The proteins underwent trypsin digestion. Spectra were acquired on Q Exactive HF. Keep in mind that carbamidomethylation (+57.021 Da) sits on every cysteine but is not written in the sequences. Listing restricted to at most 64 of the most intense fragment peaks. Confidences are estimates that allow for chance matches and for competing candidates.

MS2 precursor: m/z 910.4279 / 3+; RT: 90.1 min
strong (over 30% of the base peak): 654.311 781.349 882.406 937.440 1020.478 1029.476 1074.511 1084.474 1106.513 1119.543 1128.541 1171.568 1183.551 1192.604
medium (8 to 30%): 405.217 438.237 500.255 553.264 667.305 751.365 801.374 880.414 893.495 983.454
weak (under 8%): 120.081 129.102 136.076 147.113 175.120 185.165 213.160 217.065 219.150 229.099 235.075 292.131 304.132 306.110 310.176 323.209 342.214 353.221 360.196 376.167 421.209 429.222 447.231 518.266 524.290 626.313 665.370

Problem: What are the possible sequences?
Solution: VIM[Oxidation]SAPPKDDTPMFVM[Oxidation]GVNNDQYK, probability 0.99

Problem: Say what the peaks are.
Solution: imm F 120.081, y1-18 129.102, imm Y 136.076, y1 147.113, a2 185.165, b2 213.160, internal M[Oxidation]S-18 217.065, internal PM 229.099, internal M[Oxidation]S 235.075, internal QY 292.131, internal VM[Oxidation]G 304.132, internal M[Oxidation]SA 306.110, y2 310.176, internal PPK 323.209, b3 360.196, internal PMF 376.167, y3-17 421.209, b4-18 429.222, y3 438.237, b4 447.231, b5-18 500.255, b5 518.266, y4 553.264, internal PPKDDT 654.311, y5 667.305, y6 781.349, y7 880.414, y8 937.440, y9-64 1020.478, y19-64^2 1074.511, y9 1084.474, y19^2 1106.513, y10-64 1119.543, b11 1171.568, y10 1183.551